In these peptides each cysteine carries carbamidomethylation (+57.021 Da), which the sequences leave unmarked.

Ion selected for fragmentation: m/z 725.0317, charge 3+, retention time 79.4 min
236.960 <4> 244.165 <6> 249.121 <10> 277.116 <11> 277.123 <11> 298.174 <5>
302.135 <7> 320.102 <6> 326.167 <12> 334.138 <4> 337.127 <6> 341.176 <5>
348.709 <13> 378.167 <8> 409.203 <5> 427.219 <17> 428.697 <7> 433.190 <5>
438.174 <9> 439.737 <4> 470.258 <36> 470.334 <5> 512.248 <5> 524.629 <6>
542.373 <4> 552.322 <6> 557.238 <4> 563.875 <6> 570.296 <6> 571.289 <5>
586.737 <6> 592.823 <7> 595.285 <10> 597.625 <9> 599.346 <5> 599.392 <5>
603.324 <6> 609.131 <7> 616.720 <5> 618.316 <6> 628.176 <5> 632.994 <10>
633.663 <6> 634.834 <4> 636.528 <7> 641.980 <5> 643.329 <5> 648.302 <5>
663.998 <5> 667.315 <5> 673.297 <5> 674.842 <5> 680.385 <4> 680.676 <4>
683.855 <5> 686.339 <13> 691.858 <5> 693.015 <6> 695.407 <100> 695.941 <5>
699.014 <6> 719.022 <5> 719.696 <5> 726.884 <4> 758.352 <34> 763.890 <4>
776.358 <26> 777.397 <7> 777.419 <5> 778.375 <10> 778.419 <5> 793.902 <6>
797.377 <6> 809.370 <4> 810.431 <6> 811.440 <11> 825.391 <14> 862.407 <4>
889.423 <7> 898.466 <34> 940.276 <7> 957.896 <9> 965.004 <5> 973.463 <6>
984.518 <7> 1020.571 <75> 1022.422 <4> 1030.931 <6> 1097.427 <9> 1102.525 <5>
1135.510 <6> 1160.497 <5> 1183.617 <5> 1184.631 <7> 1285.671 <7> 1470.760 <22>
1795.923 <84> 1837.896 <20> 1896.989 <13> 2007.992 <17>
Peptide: FETPLDWTYPLDPKPEPK, 99%
Modifications: none
Precursor error: -2.1 ppm
Intensity explained: 50%
Bonds covered: 10 of 17
Observed mass: 2172.073 Da
What each peak is:
y2 244.165
y4 470.258
y6 695.407
y7 810.431
y9 1020.571
y10 1183.617
y12 1470.760
y15 1795.923
y15++ 898.466
y16 1896.989
y16+++ 632.994
b2 277.116
b3 378.167
b7 889.423
y12-H2O++ 726.884
y17-H2O 2007.992
b5-H2O 570.296
b9-H2O 1135.510
a2 249.121
precursor-H2O+++ 719.022
internal TPLD 427.219
internal PLDW 512.248
internal PLDWTY 776.358

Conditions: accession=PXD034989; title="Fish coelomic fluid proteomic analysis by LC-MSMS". Protein digestion was performed with trypsin. These spectra were measured on timsTOF Pro.